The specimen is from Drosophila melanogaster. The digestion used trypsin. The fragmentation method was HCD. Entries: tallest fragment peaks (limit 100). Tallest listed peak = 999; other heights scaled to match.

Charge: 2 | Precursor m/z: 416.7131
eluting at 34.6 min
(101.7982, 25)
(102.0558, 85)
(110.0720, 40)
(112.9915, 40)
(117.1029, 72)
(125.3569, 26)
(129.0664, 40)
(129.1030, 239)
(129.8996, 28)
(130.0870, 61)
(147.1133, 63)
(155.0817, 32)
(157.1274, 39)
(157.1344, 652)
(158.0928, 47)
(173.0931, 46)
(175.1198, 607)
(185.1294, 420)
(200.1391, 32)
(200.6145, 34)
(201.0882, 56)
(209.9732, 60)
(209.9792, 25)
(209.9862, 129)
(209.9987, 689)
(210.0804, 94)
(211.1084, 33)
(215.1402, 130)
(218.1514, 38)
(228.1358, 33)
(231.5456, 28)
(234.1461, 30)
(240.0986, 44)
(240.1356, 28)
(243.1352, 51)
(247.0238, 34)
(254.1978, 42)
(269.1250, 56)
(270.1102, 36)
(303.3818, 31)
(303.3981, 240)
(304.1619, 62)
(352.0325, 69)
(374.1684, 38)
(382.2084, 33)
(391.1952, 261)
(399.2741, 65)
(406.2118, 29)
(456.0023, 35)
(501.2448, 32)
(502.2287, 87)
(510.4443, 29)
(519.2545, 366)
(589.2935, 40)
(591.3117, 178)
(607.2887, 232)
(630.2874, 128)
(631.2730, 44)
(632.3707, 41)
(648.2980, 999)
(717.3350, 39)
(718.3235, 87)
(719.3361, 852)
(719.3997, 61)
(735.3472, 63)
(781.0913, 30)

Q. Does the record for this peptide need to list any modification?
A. None to report.

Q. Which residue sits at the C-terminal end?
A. R, arginine.

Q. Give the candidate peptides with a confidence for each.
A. LAEQSER
Confidence: 0.99
Competing matches: none

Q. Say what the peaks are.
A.
  102.0558 E immonium
  157.1344 a2
  158.0928 y1-NH3
  173.0931 int AE-CO
  175.1198 y1
  185.1294 b2
  201.0882 int AE
  304.1619 y2
  374.1684 y3-NH3
  391.1952 y3
  501.2448 y4-H2O
  502.2287 y4-NH3
  519.2545 y4
  630.2874 y5-H2O
  631.2730 y5-NH3
  648.2980 y5
  719.3361 y6

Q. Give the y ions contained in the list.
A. y1, y2, y3, y4, y5 and y6.

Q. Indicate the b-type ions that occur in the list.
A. b2.

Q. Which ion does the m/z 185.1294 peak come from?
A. At m/z 185.1294: b2, corresponding to the first 2 residues (LA), charge 1+.